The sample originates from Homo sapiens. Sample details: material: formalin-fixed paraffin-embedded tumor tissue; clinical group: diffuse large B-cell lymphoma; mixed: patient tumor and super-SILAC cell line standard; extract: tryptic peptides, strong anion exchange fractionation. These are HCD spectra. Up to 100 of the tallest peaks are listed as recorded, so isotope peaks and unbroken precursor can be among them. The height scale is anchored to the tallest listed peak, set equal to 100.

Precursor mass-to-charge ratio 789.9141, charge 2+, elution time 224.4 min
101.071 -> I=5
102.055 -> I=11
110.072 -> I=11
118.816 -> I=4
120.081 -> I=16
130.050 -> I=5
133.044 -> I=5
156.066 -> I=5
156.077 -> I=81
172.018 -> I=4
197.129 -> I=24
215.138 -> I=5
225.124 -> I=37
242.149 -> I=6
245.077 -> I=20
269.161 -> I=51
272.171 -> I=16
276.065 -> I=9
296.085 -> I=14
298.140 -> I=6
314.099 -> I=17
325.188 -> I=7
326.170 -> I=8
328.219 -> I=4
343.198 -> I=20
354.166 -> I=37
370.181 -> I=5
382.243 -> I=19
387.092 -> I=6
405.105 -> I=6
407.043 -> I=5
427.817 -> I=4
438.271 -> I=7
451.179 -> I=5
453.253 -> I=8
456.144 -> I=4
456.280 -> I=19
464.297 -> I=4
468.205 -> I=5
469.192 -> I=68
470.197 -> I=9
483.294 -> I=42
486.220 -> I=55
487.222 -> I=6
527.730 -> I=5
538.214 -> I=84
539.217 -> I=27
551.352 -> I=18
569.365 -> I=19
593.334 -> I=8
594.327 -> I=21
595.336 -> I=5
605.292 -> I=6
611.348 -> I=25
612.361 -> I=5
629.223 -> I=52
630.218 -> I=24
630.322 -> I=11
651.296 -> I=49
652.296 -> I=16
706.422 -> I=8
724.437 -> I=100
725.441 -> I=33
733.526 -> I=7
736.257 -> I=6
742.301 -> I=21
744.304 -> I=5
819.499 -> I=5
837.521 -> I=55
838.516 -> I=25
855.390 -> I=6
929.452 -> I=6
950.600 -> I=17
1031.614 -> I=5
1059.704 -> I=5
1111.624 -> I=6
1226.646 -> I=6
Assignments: 724.437 [y6] | 156.077 [y1] | 469.192 [b4] | 837.521 [y7] | 629.223 [b5] | 269.161 [y2] | 483.294 [y4] | 354.166 [b3] | 225.124 [b2] | 725.441 [y6 13C] | 611.348 [y5] | 197.129 [a2] | 594.327 [y5-NH3] | 742.301 [b6] | 245.077 [int(ED)] | 343.198 [int(LQT)] | 456.280 [int(ILQT)] | 382.243 [y3] | 950.600 [y8] | 110.072 [H immonium] | 102.055 [E immonium] | 276.065 [int(DC[Carbamidomethyl])] | 470.197 [b4 13C] | 326.170 [a3] | 593.334 [y5-H2O] | 706.422 [y6-H2O] | 325.188 [int(LQT-H2O)] | 242.149 [int(LQ)] | 855.390 [b7] | 405.105 [int(EDC[Carbamidomethyl])] | 595.336 [y5-NH3 13C] | 133.044 [C(cam) immonium] | 451.179 [b4-H2O] | 215.138 [int(TL)] | 101.071 [Q immonium] | 819.499 [y7-H2O]
Suggested sequence: [Gln->pyro-Glu]-QLEDC[Carbamidomethyl]LILQTLLH (confidence 0.99)
From protein: Rab3 GTPase-activating protein non-catalytic subunit (RAB3GAP2, Q9H2M9) | Residues: 892-904 | Species: Homo sapiens | Residues whose order the peaks leave open: Q1-L2